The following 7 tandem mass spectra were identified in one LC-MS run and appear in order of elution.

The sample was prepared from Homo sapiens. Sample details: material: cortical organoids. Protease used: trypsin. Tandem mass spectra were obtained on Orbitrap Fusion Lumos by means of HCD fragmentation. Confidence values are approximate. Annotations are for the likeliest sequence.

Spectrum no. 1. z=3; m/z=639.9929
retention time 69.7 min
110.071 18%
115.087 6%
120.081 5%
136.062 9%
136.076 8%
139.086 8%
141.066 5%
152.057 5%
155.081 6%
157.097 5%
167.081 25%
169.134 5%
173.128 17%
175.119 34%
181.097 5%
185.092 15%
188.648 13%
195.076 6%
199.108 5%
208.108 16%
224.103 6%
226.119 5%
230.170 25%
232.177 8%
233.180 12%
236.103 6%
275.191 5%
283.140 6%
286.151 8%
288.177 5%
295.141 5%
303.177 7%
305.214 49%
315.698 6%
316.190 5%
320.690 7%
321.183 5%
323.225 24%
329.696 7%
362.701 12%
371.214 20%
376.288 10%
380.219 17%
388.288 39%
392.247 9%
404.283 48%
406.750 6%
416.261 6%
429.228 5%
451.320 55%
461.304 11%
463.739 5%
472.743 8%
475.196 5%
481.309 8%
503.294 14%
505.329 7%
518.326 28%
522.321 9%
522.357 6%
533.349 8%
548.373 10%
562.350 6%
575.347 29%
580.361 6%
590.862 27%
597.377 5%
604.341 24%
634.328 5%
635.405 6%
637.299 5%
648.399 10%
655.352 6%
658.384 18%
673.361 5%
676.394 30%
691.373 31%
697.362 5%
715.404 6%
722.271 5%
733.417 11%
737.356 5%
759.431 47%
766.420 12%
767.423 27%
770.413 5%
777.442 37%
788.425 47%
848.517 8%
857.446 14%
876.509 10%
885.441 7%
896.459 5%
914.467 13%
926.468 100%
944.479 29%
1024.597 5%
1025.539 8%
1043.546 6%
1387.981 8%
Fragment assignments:
175.12 y1
303.18 y2
416.26 y3
503.29 y4
604.34 y5
691.37 y6
788.43 y7
404.28 b1
518.33 b2
575.35 b3
676.39 b4
777.44 b5
876.51 b6
286.15 y2-NH3
673.36 y6-H2O
770.41 y7-H2O
857.45 y8-H3PO4
429.23 y8-H3PO4^2
944.48 y9-H3PO4
472.74 y9-H3PO4^2
1043.55 y10-H3PO4
658.38 b4-H2O
759.43 b5-H2O
376.29 a1
648.40 a4
848.52 a6
305.21 intact tag
Best candidate: (tmtpro)-VNGTTVSS(ph)PSTSLQR
Probability: 0.98
Monoisotopic mass: 1916.9529 Da
Intensity explained: 41%
Bond coverage: 13 of 14

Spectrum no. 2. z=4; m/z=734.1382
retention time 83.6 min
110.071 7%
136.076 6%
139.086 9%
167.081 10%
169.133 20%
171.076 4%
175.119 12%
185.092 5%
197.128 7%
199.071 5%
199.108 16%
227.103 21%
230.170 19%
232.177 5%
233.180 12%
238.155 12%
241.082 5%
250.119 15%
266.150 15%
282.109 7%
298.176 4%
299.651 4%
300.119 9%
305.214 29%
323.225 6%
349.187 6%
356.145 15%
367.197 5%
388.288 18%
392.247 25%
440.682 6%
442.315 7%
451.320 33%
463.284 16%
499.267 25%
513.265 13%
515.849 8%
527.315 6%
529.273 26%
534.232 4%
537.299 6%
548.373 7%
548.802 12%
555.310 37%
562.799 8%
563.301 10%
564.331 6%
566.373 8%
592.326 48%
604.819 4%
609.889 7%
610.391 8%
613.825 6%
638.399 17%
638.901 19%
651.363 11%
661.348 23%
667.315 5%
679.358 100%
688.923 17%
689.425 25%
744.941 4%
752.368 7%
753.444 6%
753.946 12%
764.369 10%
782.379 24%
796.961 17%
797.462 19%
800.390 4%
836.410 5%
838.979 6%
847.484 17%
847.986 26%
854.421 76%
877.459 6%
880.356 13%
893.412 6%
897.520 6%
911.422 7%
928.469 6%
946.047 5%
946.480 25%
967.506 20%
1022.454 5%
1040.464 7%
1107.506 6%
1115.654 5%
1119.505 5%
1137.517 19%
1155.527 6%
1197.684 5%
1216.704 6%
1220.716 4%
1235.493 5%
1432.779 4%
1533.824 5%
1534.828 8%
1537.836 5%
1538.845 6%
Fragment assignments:
451.32 y1
442.32 y2^2
515.85 y3^2
566.37 y4^2
609.89 y5^2
638.40 y6^2
688.92 y7^2
753.44 y8^2
796.96 y9^2
847.48 y10^2
392.25 b1
463.28 b2
592.33 b3
679.36 b4
877.46 b6
838.98 y10-NH3^2
661.35 b4-H2O
946.48 b7-H3PO4
564.33 a3
651.36 a4
298.18 int PVT
305.21 intact tag
610.39 y5^2+i
638.90 y6^2+i
689.43 y7^2+i
797.46 y9^2+i
847.99 y10^2+i
Best candidate: (tmtpro)-SAESPTS(ph)PVTSETGSTFK(tmtpro)K(tmtpro)
Probability: 0.98
Monoisotopic mass: 2932.5252 Da
Intensity explained: 41%
Bond coverage: 15 of 18

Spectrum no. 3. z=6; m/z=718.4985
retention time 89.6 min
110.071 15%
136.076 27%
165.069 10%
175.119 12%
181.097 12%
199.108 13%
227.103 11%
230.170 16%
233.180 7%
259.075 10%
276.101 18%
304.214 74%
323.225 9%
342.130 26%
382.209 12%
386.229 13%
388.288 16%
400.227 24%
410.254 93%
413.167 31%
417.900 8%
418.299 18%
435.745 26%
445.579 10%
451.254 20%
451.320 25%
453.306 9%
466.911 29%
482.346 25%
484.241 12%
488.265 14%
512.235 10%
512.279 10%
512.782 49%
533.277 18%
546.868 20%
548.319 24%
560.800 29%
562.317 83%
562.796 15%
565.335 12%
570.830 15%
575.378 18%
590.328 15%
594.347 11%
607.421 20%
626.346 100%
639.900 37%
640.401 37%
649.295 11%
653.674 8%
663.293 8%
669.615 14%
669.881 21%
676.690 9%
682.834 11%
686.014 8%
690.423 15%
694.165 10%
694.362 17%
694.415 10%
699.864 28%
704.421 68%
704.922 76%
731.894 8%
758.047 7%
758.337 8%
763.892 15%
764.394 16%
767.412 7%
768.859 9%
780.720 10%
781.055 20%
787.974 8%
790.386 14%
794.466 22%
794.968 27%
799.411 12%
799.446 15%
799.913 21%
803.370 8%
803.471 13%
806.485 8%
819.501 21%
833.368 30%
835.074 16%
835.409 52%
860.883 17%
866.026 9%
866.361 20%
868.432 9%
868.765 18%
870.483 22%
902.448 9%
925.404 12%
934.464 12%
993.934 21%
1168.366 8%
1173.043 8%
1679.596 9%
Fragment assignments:
175.12 y1
607.42 y2
304.21 y2^2
819.50 y4
410.25 y4^2
560.80 y7^2
682.83 y9^2
768.86 y11^2
866.03 y20^3
565.34 b2
799.45 b4
400.23 b4^2
870.48 b5
435.75 b5^2
512.78 b7^2
562.32 b8^2
626.35 b9^2
699.86 b10^2
763.89 b11^2
799.41 b12^2
868.43 b21^3
803.37 y12-H3PO4^2
860.88 y13-H3PO4^2
925.40 y14-H3PO4^2
993.93 y15-H3PO4^2
806.49 b5-CH4SO
342.13 int PED
382.21 int PGVQ
413.17 int PEDA
512.24 int PEDAV
649.30 int PEDAVH
110.07 immonium H
764.39 b11^2+i
799.91 b12^2+i
866.36 y20^3+i
868.77 b21^3+i
Best candidate: (tmtpro)-M(ox)LPHAPGVQM(ox)QAIPEDAVHEDS(ph)GDEDGEDPDK(tmtpro)R
Probability: 0.99
Monoisotopic mass: 4304.9488 Da
Intensity explained: 45%
Bond coverage: 17 of 32

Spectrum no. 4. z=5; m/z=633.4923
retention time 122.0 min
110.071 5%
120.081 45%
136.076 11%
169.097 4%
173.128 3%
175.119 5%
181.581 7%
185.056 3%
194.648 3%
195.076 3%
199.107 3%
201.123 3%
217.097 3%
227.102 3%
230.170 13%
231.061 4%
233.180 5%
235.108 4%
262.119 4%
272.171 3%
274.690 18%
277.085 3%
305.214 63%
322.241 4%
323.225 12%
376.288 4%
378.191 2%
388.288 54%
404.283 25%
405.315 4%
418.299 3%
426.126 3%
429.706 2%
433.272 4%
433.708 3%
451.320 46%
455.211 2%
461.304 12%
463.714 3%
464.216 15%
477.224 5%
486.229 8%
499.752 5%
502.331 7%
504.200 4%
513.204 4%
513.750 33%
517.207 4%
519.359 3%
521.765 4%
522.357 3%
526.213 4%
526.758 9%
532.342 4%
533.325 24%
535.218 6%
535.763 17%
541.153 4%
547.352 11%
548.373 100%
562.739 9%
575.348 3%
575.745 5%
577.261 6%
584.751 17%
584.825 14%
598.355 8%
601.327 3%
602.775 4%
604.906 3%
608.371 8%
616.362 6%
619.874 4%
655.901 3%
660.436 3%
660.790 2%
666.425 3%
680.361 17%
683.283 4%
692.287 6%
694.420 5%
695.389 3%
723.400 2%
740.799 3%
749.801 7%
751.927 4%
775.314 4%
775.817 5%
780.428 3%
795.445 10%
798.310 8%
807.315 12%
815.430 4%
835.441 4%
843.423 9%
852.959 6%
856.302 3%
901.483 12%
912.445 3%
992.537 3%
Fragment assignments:
451.32 y1
548.37 y2
274.69 y2^2
404.28 b1
533.33 b2
680.36 b3
843.42 b4
616.36 b3-CH4SO
912.45 b5-H3PO4
376.29 a1
815.43 a4
660.44 int NK(tmtpro)L
694.42 int FNK(tmtpro)
120.08 immonium F
136.08 immonium Y
305.21 intact tag
Best candidate: (tmtpro)-VEM(ox)YS(ph)GS(ph)DDDDDFNK(tmtpro)LPK(tmtpro)
Probability: 0.90
Monoisotopic mass: 3162.4327 Da
Intensity explained: 42%
Bond coverage: 6 of 17

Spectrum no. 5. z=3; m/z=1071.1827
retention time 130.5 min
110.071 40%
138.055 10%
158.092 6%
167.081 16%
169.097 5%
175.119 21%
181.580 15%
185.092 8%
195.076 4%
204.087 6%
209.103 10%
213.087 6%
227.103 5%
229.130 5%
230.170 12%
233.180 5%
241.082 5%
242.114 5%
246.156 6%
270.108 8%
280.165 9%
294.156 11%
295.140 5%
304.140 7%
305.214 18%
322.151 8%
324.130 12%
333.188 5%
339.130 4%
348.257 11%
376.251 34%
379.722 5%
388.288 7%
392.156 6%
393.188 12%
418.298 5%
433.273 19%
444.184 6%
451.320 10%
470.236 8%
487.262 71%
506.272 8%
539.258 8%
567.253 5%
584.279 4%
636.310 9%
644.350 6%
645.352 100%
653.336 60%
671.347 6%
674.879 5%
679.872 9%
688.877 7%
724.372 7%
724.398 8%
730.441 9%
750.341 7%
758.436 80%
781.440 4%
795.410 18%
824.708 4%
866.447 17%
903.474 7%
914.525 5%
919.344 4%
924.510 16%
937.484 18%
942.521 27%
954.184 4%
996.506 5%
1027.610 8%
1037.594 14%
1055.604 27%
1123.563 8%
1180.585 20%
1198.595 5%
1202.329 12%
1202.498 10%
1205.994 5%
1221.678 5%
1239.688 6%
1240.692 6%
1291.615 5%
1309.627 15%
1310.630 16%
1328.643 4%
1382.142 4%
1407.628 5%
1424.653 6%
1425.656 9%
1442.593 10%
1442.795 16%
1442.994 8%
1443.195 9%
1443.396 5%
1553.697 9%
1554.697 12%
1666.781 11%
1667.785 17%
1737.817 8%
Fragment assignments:
175.12 y1
246.16 y2
333.19 y3
487.26 y5
376.25 b1
433.27 b2
645.35 b4
758.44 b5
942.52 b7
1055.60 b8
1239.69 b10
688.88 b11^2
724.40 b12^2
158.09 y1-NH3
229.13 y2-NH3
470.24 y5-NH3
653.34 y7-H3PO4
724.37 y8-H3PO4
795.41 y9-H3PO4
866.45 y10-H3PO4
937.48 y11-H3PO4
1123.56 y12-H3PO4
1180.59 y13-H3PO4
1309.63 y14-H3PO4
1424.65 y15-H3PO4
1553.70 y16-H3PO4
1666.78 y17-H3PO4
1737.82 y18-H3PO4
924.51 b7-H2O
1037.59 b8-H2O
1221.68 b10-H2O
679.87 b11-H2O^2
348.26 a1
730.44 a5
914.53 a7
1027.61 a8
167.08 int PS-H2O
169.10 int AP
185.09 int PS
209.10 int HA
213.09 int PD
242.11 int PGS
270.11 int GPD
304.14 int PSH-H2O
322.15 int PSH
393.19 int PSHA
444.18 int EGWA
506.27 int PSHAL
110.07 immonium H
305.21 intact tag
1240.69 b10+i
1310.63 y14-H3PO4+i
1425.66 y15-H3PO4+i
1554.70 y16-H3PO4+i
1667.79 y17-H3PO4+i
Best candidate: (tmtpro)-AGPDLPSLPSHALEDEGWAAAAPS(ph)PGSAR
Probability: 0.99
Monoisotopic mass: 3210.5308 Da
Intensity explained: 75%
Bond coverage: 13 of 28

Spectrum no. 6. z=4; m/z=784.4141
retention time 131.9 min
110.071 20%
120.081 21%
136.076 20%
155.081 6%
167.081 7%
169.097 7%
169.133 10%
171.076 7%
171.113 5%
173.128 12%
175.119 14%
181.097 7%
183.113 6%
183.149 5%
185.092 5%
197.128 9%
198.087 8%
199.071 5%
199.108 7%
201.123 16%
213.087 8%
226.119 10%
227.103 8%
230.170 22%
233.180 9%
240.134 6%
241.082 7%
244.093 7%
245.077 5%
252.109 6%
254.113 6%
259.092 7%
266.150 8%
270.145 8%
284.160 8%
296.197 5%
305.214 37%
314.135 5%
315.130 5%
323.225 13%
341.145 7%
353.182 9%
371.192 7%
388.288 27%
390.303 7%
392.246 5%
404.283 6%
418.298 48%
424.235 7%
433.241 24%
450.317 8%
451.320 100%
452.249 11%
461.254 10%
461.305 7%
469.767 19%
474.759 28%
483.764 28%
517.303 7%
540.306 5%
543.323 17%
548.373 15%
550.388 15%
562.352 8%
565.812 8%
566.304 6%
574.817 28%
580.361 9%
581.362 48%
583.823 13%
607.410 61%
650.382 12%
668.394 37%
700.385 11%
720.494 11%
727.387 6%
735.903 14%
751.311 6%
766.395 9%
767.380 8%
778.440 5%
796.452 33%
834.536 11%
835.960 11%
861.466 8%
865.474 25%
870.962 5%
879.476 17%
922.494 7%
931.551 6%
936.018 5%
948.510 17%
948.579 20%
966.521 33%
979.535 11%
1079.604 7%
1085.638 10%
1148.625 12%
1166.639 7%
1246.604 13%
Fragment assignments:
451.32 y1
550.39 y2
607.41 y3
720.49 y4
834.54 y5
948.58 y6
1085.64 y7
543.32 y7^2
700.39 y10^2
735.90 y11^2
835.96 y13^2
879.48 y14^2
936.02 y15^2
979.54 y16^2
418.30 b1
581.36 b2
668.39 b3
796.45 b4
931.55 y6-NH3
727.39 y11-NH3^2
870.96 y14-NH3^2
650.38 b3-H2O
778.44 b4-H2O
865.47 b5-H3PO4
966.52 b6-H3PO4
1079.60 b7-H3PO4
1166.64 b8-H3PO4
1246.60 b8-H2O
390.30 a1
171.11 int VA
173.13 int LS-CO
183.11 int LS-H2O
201.12 int LS
244.09 int NE
252.11 int HN
315.13 int ANE
110.07 immonium H
136.08 immonium Y
305.21 intact tag
Best candidate: (tmtpro)-IYSQS(ph)TLSLSTVANEAHNNLGVK(tmtpro)
Probability: 0.95
Monoisotopic mass: 3133.6306 Da
Intensity explained: 54%
Bond coverage: 17 of 22

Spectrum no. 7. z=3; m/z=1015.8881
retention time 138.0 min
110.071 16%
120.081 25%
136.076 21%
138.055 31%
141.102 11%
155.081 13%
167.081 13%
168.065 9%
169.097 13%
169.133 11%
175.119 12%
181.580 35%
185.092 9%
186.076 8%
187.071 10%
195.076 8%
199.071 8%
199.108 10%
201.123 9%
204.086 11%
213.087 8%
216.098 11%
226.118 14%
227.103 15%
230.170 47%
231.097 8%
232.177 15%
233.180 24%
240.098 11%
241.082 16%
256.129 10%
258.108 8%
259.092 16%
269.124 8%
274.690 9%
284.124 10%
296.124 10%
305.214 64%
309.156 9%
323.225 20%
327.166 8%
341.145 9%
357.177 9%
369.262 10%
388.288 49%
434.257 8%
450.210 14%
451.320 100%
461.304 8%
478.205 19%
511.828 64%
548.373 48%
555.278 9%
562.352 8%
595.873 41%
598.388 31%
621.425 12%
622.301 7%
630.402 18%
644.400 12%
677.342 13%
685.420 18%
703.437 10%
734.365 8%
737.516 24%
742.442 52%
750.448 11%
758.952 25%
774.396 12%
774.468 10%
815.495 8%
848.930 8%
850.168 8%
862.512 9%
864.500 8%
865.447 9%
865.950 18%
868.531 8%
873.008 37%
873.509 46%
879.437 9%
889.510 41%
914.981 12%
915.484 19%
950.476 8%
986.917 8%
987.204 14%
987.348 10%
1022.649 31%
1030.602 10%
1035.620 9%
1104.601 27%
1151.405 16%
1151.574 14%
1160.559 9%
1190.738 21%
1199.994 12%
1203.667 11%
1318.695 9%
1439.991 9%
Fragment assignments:
451.32 y1
598.39 y2
685.42 y3
742.44 y4
889.51 y5
1104.60 y7
1203.67 y8
1318.70 y9
737.52 b1
369.26 b1^2
1022.65 b4
511.83 b4^2
1190.74 b6-H3PO4
595.87 b6-H3PO4^2
644.40 b7-H3PO4^2
758.95 b9-H3PO4^2
815.50 b10-H3PO4^2
873.01 b11-H3PO4^2
309.16 int PTQ-H2O
327.17 int PTQ
357.18 int QID
555.28 int PTQID
120.08 immonium F
305.21 intact tag
873.51 b11-H3PO4^2+i
Best candidate: (tmtpro)-K(tmtpro)LGDVS(ph)PTQIDVSQFGSFK(tmtpro)
Probability: 0.99
Monoisotopic mass: 3044.6405 Da
Intensity explained: 42%
Bond coverage: 10 of 18